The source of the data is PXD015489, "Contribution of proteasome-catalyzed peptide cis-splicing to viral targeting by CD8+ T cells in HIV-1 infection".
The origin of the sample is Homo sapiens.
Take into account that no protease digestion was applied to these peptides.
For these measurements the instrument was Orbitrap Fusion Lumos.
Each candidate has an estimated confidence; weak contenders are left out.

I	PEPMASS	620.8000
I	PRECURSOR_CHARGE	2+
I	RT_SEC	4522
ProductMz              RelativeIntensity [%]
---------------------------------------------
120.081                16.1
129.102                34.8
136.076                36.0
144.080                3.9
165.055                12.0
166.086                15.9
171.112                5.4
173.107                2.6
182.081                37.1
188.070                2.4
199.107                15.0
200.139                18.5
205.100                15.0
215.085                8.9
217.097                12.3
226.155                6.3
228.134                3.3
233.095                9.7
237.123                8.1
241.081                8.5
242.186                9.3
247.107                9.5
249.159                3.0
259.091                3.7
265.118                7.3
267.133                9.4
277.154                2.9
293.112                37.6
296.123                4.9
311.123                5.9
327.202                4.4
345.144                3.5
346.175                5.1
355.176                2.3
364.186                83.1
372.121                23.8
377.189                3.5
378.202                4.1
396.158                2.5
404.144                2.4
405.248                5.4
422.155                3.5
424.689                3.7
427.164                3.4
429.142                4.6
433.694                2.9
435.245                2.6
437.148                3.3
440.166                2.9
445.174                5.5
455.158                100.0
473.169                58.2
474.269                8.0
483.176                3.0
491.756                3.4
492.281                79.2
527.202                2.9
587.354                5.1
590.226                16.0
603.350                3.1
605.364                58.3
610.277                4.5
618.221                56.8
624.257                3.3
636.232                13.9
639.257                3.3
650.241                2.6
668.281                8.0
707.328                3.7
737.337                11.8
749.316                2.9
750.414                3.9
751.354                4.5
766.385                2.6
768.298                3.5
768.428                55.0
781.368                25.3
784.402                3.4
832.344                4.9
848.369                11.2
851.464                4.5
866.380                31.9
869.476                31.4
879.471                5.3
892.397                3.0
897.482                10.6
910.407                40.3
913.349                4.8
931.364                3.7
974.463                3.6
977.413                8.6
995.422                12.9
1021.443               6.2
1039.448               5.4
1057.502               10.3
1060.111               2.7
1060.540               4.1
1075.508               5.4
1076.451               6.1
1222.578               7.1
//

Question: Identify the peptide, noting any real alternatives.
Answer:
1) [Gln->pyro-Glu]-QEMTYLKPTF 99%

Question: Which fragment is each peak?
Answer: 120.08 (imm(F)) | 136.08 (imm(Y)) | 166.09 (y1) | 171.11 (int(PT-CO)) | 199.11 (int(PT)) | 205.10 (int(MT-CO)) | 215.09 (int(MT-H2O)) | 226.16 (int(KP)) | 233.10 (int(MT)) | 237.12 (int(TY-CO)) | 241.08 (b2) | 242.19 (int(LK)) | 247.11 (int(TY-H2O)) | 249.16 (int(YL-CO)) | 265.12 (int(TY)) | 267.13 (y2) | 277.15 (int(YL)) | 327.20 (int(KPT)) | 346.18 (y3-H2O) | 364.19 (y3) | 372.12 (b3) | 378.20 (int(TYL)) | 396.16 (int(MTY)) | 405.25 (int(YLK)) | 435.25 (y7++) | 445.17 (a4) | 455.16 (b4-H2O) | 473.17 (b4) | 474.27 (y4-H2O) | 491.76 (y8-H2O++) | 492.28 (y4) | 587.35 (y5-H2O) | 605.36 (y5) | 618.22 (b5-H2O) | 636.23 (b5) | 749.32 (b6) | 750.41 (y6-H2O) | 768.43 (y6) | 851.46 (y7-H2O) | 869.48 (y7) | 974.46 (b8) | 1057.50 (b9-H2O) | 1075.51 (b9)

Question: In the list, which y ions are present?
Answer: y1, y2, y3, y4, y5, y6 and y7.

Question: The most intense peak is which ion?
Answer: The ion b4-H2O gives the peak at m/z 455.158; it corresponds to the first 4 residues (QEMT), charge 1+ after loss of water.

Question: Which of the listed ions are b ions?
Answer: b2, b3, b4, b5, b6, b8 and b9.

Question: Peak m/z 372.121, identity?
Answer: The ion observed at m/z 372.121 is b3. It represents the first 3 residues (QEM), charge 1+.